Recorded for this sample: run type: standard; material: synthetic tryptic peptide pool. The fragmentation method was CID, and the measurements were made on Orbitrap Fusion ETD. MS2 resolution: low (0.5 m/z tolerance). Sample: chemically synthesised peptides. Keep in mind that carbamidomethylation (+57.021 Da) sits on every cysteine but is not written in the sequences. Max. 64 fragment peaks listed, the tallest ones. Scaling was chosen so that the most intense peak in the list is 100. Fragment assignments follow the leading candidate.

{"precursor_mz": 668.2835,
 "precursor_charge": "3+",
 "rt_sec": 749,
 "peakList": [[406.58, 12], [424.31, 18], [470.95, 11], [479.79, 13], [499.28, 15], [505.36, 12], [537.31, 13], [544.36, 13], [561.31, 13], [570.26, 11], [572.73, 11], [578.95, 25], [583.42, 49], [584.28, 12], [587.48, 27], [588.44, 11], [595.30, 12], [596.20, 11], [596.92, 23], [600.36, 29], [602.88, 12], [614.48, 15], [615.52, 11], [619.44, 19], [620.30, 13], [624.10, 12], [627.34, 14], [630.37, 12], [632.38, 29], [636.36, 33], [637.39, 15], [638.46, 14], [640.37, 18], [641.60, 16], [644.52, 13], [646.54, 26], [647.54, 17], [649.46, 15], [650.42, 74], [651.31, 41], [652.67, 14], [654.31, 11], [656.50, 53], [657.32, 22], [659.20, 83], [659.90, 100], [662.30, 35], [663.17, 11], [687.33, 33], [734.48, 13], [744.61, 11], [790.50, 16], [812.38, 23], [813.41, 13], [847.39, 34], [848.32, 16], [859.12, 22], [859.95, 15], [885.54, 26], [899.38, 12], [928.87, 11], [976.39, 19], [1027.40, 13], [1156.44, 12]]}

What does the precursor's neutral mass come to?
Neutral mass: 2001.829 Da; formula: (m/z − 1.00728) × 3.

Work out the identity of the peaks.
m/z 424.31: y8++
m/z 499.28: y5
m/z 578.95: b10++
m/z 600.36: y6
m/z 659.20: b11++
m/z 662.30: precursor-H2O+++
m/z 687.33: y7
m/z 812.38: b7
m/z 813.41: b7 isotope
m/z 847.39: y8
m/z 848.32: y8 isotope
m/z 885.54: b16++
m/z 928.87: b17++
m/z 1156.44: b10

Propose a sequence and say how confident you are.
AHLCDSQETNCSTAGHSK
Match probability: 0.99

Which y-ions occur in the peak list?
y5, y6, y7 and y8.

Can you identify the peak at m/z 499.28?
Identity of m/z 499.28: y5 - the last 5 residues (AGHSK), charge 1+.

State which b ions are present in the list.
b7, b10, b11, b16 and b17.